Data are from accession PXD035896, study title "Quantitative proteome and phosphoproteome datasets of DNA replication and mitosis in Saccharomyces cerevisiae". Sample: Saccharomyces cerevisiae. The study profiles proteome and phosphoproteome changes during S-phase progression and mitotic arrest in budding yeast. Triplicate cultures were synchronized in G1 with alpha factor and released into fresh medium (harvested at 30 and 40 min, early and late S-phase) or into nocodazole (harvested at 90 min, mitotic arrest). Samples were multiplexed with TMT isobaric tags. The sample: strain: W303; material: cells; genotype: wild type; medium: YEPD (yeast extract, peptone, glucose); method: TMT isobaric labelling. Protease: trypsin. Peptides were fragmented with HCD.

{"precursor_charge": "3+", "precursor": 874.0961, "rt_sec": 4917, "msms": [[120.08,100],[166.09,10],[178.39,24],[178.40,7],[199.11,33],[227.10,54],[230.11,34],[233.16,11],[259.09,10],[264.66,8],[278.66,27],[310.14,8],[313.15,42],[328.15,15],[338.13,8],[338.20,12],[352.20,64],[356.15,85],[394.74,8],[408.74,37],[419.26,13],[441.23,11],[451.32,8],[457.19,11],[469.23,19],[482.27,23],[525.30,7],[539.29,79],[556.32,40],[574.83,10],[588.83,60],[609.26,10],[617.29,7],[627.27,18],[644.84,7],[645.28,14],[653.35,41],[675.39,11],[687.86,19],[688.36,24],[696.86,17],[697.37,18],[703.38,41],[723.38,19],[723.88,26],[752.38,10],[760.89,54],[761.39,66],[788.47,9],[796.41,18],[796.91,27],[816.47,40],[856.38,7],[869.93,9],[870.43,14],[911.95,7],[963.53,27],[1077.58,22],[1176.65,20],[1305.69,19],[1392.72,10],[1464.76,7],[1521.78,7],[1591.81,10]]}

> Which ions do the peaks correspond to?
y1+ +F at 166.09; y2+ +F at 313.15; b1+ +[+304.2071]-N at 419.26; b2+ +H at 556.32; b2++ at 278.66; b3+ +F at 703.38; b3++ at 352.20; b4+ +I at 816.47; b4++ at 408.74; b5+ +F at 963.53; b5++ at 482.27; b6+ +N at 1077.58; b6++ at 539.29; b7+ +V at 1176.65; b7++ at 588.83; b8+ +E at 1305.69; b8++ at 653.35; b9+ +S at 1392.72; b9++ at 696.86; b11++ +AG at 760.89; b12+ +A at 1591.81; b12++ at 796.41; b13++ +M[+15.9949] at 869.93; b8-NH3++ at 644.84; b9-H2O++ at 687.86; b10-H2O++ at 723.38; b11-NH3++ at 752.38; b14-NH3++ at 911.95; a3+ at 675.39; a4+ at 788.47; internal TP at 199.11; internal PE at 227.10; internal EE at 259.09; internal TPE-H2O at 310.14; internal TPE at 328.15; internal PEE-H2O at 338.13; internal PEE at 356.15; internal TPEE at 457.19; internal PEEI at 469.23; immonium F at 120.08; b9-H2O++ isotope at 688.36; b9++ isotope at 697.37; b10-H2O++ isotope at 723.88; b11++ isotope at 761.39; b12++ isotope at 796.91; b13++ isotope at 870.43

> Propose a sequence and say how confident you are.
[+304.2071]-NHFIFNVESAGAM[+15.9949]TPEEIFF (very high)

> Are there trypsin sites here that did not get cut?
It has none.

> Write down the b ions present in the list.
b1, b2, b3, b4, b5, b6, b7, b8, b9, b11, b12 and b13.

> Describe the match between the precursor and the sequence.
That is an error of +0.9 ppm, since the calculated m/z is 874.0953.